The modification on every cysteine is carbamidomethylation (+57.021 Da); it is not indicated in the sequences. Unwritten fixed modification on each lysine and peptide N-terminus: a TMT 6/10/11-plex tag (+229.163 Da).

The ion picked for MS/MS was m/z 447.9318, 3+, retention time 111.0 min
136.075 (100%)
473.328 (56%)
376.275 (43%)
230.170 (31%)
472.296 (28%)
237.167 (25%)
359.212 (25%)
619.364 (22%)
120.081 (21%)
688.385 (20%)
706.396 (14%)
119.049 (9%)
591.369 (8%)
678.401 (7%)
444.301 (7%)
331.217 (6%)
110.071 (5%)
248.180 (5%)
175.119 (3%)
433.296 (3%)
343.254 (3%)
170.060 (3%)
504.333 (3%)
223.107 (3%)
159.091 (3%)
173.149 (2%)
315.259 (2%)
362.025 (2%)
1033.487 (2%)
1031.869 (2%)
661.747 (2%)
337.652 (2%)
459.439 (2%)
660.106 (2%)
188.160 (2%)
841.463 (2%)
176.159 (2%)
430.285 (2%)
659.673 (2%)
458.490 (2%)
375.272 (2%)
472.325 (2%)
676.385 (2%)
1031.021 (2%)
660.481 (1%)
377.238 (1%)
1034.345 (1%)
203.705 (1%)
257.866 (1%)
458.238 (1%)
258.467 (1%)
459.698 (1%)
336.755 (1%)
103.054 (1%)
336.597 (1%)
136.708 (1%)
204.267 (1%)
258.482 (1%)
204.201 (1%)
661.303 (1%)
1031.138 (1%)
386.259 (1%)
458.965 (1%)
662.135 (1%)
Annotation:
| m/z | ion |
|---|---|
| 376.275 | y1 |
| 473.328 | y2 |
| 237.167 | y2^2 |
| 359.212 | b1 |
| 472.296 | b2 |
| 619.364 | b3 |
| 706.396 | b4 |
| 688.385 | b4-H2O |
| 331.217 | a1 |
| 444.301 | a2 |
| 591.369 | a3 |
| 678.401 | a4 |
| 120.081 | imm F |
| 136.075 | imm Y |
| 230.170 | cleaved tag |
Best match: ELFSYPK
P(correct): 0.95
Mods: only the fixed ones | Bond coverage: 6 of 6 | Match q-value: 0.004 | From protein: Protein mono-ADP-ribosyltransferase PARP4 (Parp4, E9PYK3) | Protein positions: 916-922

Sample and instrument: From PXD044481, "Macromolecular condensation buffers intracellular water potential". The analysed material came from Mus musculus. Experimental condition: material: primary lung fibroblasts; tmt channels: control, hypoosmotic, hyperosmotic, low temperature, high temperature (duplicates) mixed in one run. Proteins were cut into peptides with trypsin. The measurements used Q Exactive as the mass spectrometer and HCD for fragmentation.